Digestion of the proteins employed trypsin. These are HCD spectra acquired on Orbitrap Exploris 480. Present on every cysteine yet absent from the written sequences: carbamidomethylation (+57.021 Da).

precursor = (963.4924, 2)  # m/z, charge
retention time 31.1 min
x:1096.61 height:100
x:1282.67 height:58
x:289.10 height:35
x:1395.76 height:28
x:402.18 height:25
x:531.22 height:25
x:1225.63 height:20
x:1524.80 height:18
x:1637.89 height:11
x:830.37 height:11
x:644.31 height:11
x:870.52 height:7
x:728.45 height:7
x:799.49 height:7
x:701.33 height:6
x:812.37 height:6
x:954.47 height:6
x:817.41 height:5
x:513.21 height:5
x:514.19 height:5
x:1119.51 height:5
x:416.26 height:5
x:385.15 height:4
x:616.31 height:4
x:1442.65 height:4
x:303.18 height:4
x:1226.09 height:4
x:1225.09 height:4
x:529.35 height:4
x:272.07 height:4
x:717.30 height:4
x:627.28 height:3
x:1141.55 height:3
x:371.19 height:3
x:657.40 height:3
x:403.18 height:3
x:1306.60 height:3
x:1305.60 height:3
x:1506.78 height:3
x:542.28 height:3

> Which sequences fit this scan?
CQLELGEPEAAAQLLQR 99%

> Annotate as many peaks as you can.
272.07 (b2-17), 289.10 (b2), 303.18 (y2), 371.19 (int. QLE), 385.15 (b3-17), 402.18 (b3), 416.26 (y3), 513.21 (b4-18), 514.19 (b4-17), 529.35 (y4), 531.22 (b4), 616.31 (a5), 627.28 (b5-17), 644.31 (b5), 657.40 (y5), 701.33 (b6), 799.49 (y7), 812.37 (b7-18), 830.37 (b7), 870.52 (y8), 1096.61 (y10), 1282.67 (y12), 1395.76 (y13), 1506.78 (y14-18), 1524.80 (y14), 1637.89 (y15)

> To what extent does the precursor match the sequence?
Expected m/z 963.4911; deviation +1.3 ppm.

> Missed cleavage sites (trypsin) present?
Zero.

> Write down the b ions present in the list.
b2, b3, b4, b5, b6 and b7.

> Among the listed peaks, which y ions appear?
y2, y3, y4, y5, y7, y8, y10, y12, y13, y14 and y15.